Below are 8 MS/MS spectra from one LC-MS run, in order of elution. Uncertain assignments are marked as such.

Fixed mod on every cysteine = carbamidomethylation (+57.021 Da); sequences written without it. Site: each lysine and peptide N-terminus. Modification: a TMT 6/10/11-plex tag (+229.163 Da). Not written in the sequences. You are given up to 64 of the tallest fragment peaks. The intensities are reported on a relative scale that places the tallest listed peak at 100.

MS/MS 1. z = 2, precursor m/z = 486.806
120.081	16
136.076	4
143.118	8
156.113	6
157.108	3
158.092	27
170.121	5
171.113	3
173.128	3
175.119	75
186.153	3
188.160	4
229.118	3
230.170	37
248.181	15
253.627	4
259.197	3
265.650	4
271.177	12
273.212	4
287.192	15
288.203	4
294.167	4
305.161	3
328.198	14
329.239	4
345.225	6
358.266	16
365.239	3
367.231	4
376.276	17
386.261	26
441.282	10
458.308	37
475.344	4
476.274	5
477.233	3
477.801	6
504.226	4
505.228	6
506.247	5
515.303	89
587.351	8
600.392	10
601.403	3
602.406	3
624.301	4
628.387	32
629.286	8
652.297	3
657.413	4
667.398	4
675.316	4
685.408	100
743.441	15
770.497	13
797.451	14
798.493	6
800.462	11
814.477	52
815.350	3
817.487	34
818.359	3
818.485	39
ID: GVELGLR
Confidence in the match: 0.90
Intensity explained: 64%
Ions assigned:
120.081	16	?
136.076	4	?
143.118	8	internal LG-CO
156.113	6	?
157.108	3	y1-H2O
158.092	27	y1-NH3
170.121	5	?
171.113	3	internal LG
173.128	3	?
175.119	75	y1
186.153	3	?
188.160	4	?
229.118	3	internal VE
230.170	37	tag ion
248.181	15	?
253.627	4	?
259.197	3	a1
265.650	4	?
271.177	12	y2-NH3
273.212	4	?
287.192	15	b1
288.203	4	y2
294.167	4	?
305.161	3	?
328.198	14	y3-NH3
329.239	4	?
345.225	6	y3
358.266	16	a2
365.239	3	?
367.231	4	?
376.276	17	?
386.261	26	b2
441.282	10	y4-NH3
458.308	37	y4
475.344	4	?
476.274	5	?
477.233	3	?
477.801	6	parent-H2O++
504.226	4	?
505.228	6	?
506.247	5	?
515.303	89	b3
587.351	8	y5
600.392	10	a4
601.403	3	?
602.406	3	?
624.301	4	?
628.387	32	b4
629.286	8	?
652.297	3	?
657.413	4	a5
667.398	4	b5-H2O
675.316	4	?
685.408	100	b5
743.441	15	?
770.497	13	a6
797.451	14	?
798.493	6	b6
800.462	11	?
814.477	52	?
815.350	3	?
817.487	34	?
818.359	3	?
818.485	39	?

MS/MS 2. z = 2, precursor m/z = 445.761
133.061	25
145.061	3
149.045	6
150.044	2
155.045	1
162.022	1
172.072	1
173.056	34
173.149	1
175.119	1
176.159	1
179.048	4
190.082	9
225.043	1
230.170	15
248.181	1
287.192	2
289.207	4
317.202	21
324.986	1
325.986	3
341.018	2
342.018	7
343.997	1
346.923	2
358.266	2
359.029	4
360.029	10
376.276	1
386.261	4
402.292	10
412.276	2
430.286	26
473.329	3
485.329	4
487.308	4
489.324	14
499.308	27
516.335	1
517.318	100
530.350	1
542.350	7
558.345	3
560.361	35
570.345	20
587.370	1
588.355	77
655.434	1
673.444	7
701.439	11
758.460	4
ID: no peptide assigned

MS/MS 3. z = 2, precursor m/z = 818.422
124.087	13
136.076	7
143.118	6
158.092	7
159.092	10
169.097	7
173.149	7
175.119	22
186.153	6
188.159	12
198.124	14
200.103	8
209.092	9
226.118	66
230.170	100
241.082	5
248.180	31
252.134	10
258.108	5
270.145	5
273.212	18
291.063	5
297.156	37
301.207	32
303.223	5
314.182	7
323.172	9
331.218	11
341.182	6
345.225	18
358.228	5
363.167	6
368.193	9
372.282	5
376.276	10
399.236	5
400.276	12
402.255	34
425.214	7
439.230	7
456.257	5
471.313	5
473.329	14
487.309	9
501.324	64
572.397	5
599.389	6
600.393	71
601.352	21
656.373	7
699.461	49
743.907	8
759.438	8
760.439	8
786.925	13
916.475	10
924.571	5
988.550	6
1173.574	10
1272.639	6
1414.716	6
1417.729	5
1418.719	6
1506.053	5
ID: AVSNWEVM(ox)EGLR
Confidence in the match: 0.90
Intensity explained: 30%
Ions assigned:
124.087	13	?
136.076	7	?
143.118	6	?
158.092	7	y1-NH3
159.092	10	Imm-W
169.097	7	?
173.149	7	?
175.119	22	y1
186.153	6	?
188.159	12	?
198.124	14	?
200.103	8	?
209.092	9	?
226.118	66	?
230.170	100	tag ion
241.082	5	?
248.180	31	?
252.134	10	?
258.108	5	?
270.145	5	?
273.212	18	a1
291.063	5	?
297.156	37	?
301.207	32	b1
303.223	5	?
314.182	7	?
323.172	9	?
331.218	11	?
341.182	6	?
345.225	18	y3
358.228	5	?
363.167	6	?
368.193	9	?
372.282	5	a2
376.276	10	?
399.236	5	?
400.276	12	b2
402.255	34	?
425.214	7	y7++
439.230	7	?
456.257	5	y4-H2O
471.313	5	?
473.329	14	?
487.309	9	b3
501.324	64	?
572.397	5	?
599.389	6	?
600.393	71	?
601.352	21	b4
656.373	7	y6-CH4SO
699.461	49	?
743.907	8	?
759.438	8	?
760.439	8	?
786.925	13	?
916.475	10	b6
924.571	5	?
988.550	6	?
1173.574	10	?
1272.639	6	?
1414.716	6	?
1417.729	5	?
1418.719	6	?
1506.053	5	?

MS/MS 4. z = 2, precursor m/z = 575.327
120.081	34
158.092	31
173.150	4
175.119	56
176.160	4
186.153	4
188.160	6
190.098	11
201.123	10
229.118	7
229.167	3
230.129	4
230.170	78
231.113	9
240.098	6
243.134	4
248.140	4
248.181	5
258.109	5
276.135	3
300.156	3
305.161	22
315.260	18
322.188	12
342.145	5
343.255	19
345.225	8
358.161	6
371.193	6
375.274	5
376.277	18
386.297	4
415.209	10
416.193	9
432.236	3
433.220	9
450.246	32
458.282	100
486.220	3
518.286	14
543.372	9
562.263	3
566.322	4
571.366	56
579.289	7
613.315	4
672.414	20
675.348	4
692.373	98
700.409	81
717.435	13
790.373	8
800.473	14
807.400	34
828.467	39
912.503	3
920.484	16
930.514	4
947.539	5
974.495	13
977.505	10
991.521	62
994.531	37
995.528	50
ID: IDLEQFR
Confidence in the match: 0.45
Also possible: IDIEQFR (0.45)
The I/L forms fit the peaks equally well.
Ions assigned (best match):
120.081	34	Imm-F
158.092	31	y1-NH3
173.150	4	?
175.119	56	y1
176.160	4	?
186.153	4	?
188.160	6	?
190.098	11	?
201.123	10	internal DL-CO
229.118	7	internal DL
229.167	3	?
230.129	4	?
230.170	78	tag ion
231.113	9	?
240.098	6	internal EQ-H2O
243.134	4	internal LE
248.140	4	internal QF-CO
248.181	5	?
258.109	5	internal EQ
276.135	3	internal QF
300.156	3	?
305.161	22	y2-NH3
315.260	18	a1
322.188	12	y2
342.145	5	?
343.255	19	b1
345.225	8	?
358.161	6	internal DLE
371.193	6	internal LEQ
375.274	5	?
376.277	18	?
386.297	4	?
415.209	10	?
416.193	9	?
432.236	3	y3-H2O
433.220	9	y3-NH3
450.246	32	y3
458.282	100	b2
486.220	3	internal DLEQ
518.286	14	?
543.372	9	a3
562.263	3	y4-NH3
566.322	4	parent-H2O++
571.366	56	b3
579.289	7	y4
613.315	4	?
672.414	20	a4
675.348	4	y5-NH3
692.373	98	y5
700.409	81	b4
717.435	13	?
790.373	8	y6-NH3
800.473	14	a5
807.400	34	y6
828.467	39	b5
912.503	3	?
920.484	16	?
930.514	4	?
947.539	5	?
974.495	13	?
977.505	10	?
991.521	62	?
994.531	37	?
995.528	50	?

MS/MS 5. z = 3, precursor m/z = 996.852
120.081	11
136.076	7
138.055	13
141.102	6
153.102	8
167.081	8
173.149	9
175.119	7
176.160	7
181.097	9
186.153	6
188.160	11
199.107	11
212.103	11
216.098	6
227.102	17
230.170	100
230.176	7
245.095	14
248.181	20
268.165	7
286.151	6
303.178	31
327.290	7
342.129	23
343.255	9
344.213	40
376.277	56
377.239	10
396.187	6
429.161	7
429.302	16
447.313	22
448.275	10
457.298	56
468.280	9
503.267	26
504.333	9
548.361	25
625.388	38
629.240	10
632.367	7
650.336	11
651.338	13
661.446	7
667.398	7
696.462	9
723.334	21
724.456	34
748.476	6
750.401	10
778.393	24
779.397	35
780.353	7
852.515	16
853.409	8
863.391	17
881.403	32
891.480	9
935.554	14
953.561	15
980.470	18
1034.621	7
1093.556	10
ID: NLPAVQTVAPMPEDSAENM(ox)SITAK
Confidence in the match: 0.50
Also possible: NLPAVQTVAPM(ox)PEDSAENMSITAK (0.35)
These differ only in where the modification sits.
Ions assigned (best match):
120.081	11	?
136.076	7	?
138.055	13	?
141.102	6	?
153.102	8	?
167.081	8	?
173.149	9	?
175.119	7	?
176.160	7	?
181.097	9	?
186.153	6	?
188.160	11	?
199.107	11	?
212.103	11	?
216.098	6	?
227.102	17	?
230.170	100	tag ion
230.176	7	?
245.095	14	?
248.181	20	?
268.165	7	internal PAV
286.151	6	?
303.178	31	?
327.290	7	?
342.129	23	internal PED
343.255	9	?
344.213	40	b1
376.277	56	y1
377.239	10	?
396.187	6	?
429.161	7	internal PEDS
429.302	16	a2
447.313	22	y2
448.275	10	?
457.298	56	b2
468.280	9	?
503.267	26	?
504.333	9	?
548.361	25	y3
625.388	38	b4
629.240	10	internal PEDSAE
632.367	7	?
650.336	11	?
651.338	13	?
661.446	7	y4
667.398	7	?
696.462	9	a5
723.334	21	?
724.456	34	b5
748.476	6	y5
750.401	10	?
778.393	24	?
779.397	35	?
780.353	7	?
852.515	16	b6
853.409	8	?
863.391	17	?
881.403	32	?
891.480	9	?
935.554	14	b7-H2O
953.561	15	b7
980.470	18	?
1034.621	7	b8-H2O
1093.556	10	?

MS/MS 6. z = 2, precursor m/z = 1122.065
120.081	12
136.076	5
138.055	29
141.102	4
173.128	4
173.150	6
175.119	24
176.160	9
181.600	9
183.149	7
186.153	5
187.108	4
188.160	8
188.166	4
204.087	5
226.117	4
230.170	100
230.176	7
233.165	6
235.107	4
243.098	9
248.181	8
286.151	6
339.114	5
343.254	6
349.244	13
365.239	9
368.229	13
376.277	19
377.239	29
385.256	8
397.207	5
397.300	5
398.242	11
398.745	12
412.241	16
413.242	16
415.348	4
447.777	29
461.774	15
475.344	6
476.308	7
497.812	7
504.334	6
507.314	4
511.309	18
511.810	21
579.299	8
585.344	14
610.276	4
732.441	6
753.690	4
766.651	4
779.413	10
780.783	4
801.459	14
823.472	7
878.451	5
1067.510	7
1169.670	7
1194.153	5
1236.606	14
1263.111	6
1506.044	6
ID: FVSSELDGACSEYLAPLR
Confidence in the match: 0.90
Intensity explained: 35%
Ions assigned:
120.081	12	Imm-F
136.076	5	Imm-Y
138.055	29	?
141.102	4	?
173.128	4	?
173.150	6	?
175.119	24	y1
176.160	9	?
181.600	9	?
183.149	7	?
186.153	5	?
187.108	4	?
188.160	8	?
188.166	4	?
204.087	5	?
226.117	4	?
230.170	100	tag ion
230.176	7	?
233.165	6	?
235.107	4	?
243.098	9	?
248.181	8	?
286.151	6	?
339.114	5	?
343.254	6	?
349.244	13	a1
365.239	9	?
368.229	13	y3-NH3
376.277	19	?
377.239	29	b1
385.256	8	y3
397.207	5	?
397.300	5	?
398.242	11	?
398.745	12	?
412.241	16	?
413.242	16	?
415.348	4	?
447.777	29	?
461.774	15	?
475.344	6	?
476.308	7	b2
497.812	7	?
504.334	6	?
507.314	4	?
511.309	18	?
511.810	21	?
579.299	8	?
585.344	14	?
610.276	4	?
732.441	6	y6
753.690	4	?
766.651	4	?
779.413	10	b5
780.783	4	?
801.459	14	?
823.472	7	?
878.451	5	?
1067.510	7	?
1169.670	7	?
1194.153	5	?
1236.606	14	y11
1263.111	6	?
1506.044	6	?

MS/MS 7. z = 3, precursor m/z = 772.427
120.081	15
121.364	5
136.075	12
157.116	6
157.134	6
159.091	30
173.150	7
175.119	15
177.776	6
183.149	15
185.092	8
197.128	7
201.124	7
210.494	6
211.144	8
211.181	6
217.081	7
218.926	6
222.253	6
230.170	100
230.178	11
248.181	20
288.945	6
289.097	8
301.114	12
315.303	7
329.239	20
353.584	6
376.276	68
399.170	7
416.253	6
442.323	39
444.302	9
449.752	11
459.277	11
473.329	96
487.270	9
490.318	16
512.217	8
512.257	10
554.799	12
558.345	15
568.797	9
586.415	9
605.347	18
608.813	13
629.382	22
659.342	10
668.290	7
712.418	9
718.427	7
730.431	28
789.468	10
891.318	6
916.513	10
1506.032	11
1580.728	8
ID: TQVATWANDALEAELPK
Confidence in the match: 0.98
Intensity explained: 48%
Ions assigned:
120.081	15	?
121.364	5	?
136.075	12	?
157.116	6	?
157.134	6	?
159.091	30	Imm-W
173.150	7	?
175.119	15	?
177.776	6	?
183.149	15	?
185.092	8	?
197.128	7	?
201.124	7	?
210.494	6	?
211.144	8	?
211.181	6	?
217.081	7	?
218.926	6	?
222.253	6	?
230.170	100	tag ion
230.178	11	?
248.181	20	?
288.945	6	?
289.097	8	?
301.114	12	internal AND
315.303	7	?
329.239	20	?
353.584	6	?
376.276	68	y1
399.170	7	?
416.253	6	?
442.323	39	?
444.302	9	?
449.752	11	?
459.277	11	b2
473.329	96	y2
487.270	9	?
490.318	16	?
512.217	8	?
512.257	10	?
554.799	12	?
558.345	15	b3
568.797	9	?
586.415	9	y3
605.347	18	?
608.813	13	?
629.382	22	b4
659.342	10	?
668.290	7	?
712.418	9	b5-H2O
718.427	7	?
730.431	28	b5
789.468	10	?
891.318	6	?
916.513	10	b6
1506.032	11	?
1580.728	8	?

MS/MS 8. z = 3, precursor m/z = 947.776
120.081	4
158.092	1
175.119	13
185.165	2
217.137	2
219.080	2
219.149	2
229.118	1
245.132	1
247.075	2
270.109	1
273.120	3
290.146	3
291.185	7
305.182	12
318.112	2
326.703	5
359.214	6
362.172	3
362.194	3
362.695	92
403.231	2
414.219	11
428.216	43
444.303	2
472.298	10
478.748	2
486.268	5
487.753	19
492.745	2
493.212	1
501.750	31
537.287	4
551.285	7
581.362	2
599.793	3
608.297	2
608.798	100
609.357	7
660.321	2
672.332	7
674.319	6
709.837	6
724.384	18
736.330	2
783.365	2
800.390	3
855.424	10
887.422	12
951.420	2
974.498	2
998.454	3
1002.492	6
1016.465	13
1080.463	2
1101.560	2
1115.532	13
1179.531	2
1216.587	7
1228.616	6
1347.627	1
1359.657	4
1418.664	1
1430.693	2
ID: ELHDMFVDMAMLVESQGEM(ox)IDR
Confidence in the match: 0.99
Intensity explained: 88%
Ions assigned:
120.081	4	Imm-F
158.092	1	y1-NH3
175.119	13	y1
185.165	2	?
217.137	2	internal ML-CO
219.080	2	internal DM-CO
219.149	2	?
229.118	1	internal VE
245.132	1	internal ML
247.075	2	internal DM
270.109	1	?
273.120	3	y2-NH3
290.146	3	y2
291.185	7	?
305.182	12	b3++
318.112	2	internal DMA
326.703	5	?
359.214	6	b1
362.172	3	internal FVD
362.194	3	?
362.695	92	b4++
403.231	2	y3
414.219	11	?
428.216	43	b5++
444.303	2	a2
472.298	10	b2
478.748	2	?
486.268	5	y4-CH4SO
487.753	19	?
492.745	2	b6-H2O++
493.212	1	internal DMFV
501.750	31	b6++
537.287	4	?
551.285	7	b7++
581.362	2	a3
599.793	3	b8-H2O++
608.297	2	?
608.798	100	b8++
609.357	7	b3
660.321	2	?
672.332	7	y6-CH4SO
674.319	6	b9++
709.837	6	b10++
724.384	18	b4
736.330	2	y6
783.365	2	?
800.390	3	y7-CH4SO
855.424	10	b5
887.422	12	y8-CH4SO
951.420	2	y8
974.498	2	a6
998.454	3	?
1002.492	6	b6
1016.465	13	y9-CH4SO
1080.463	2	y9
1101.560	2	b7
1115.532	13	y10-CH4SO
1179.531	2	y10
1216.587	7	b8
1228.616	6	y11-CH4SO
1347.627	1	b9
1359.657	4	y12-CH4SO
1418.664	1	b10
1430.693	2	y13-CH4SO

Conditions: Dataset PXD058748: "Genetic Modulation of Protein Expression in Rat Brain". Species sampled: Rattus norvegicus. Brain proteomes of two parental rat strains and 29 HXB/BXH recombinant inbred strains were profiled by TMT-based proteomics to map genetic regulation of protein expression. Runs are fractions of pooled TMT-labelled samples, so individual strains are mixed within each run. Sample details: material: whole brain. The proteins underwent trypsin digestion. Fragmentation by HCD; spectra measured on Orbitrap Fusion.